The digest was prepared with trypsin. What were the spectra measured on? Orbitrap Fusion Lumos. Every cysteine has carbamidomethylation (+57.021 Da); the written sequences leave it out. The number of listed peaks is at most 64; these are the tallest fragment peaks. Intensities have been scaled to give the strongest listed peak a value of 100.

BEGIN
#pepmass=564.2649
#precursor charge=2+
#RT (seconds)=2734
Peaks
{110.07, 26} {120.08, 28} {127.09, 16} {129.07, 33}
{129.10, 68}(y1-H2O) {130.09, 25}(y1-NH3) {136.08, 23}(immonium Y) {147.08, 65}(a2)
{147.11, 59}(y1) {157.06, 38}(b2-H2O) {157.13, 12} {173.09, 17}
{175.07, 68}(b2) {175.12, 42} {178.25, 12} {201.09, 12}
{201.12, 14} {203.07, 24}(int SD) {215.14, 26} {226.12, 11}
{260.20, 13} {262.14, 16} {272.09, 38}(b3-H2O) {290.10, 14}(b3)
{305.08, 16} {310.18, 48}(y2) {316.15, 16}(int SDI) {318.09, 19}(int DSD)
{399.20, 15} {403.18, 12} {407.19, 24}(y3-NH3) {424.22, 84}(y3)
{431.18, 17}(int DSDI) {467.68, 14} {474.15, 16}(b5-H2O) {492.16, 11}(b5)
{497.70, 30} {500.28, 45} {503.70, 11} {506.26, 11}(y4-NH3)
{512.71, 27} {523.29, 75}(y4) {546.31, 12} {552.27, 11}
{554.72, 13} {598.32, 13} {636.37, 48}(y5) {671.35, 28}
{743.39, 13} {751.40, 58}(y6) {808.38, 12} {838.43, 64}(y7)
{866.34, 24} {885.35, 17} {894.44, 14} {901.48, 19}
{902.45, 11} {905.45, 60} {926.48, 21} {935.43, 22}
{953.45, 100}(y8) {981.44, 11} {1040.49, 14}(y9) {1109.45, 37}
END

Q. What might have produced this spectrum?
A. SSDSDIVNYK, probability 0.99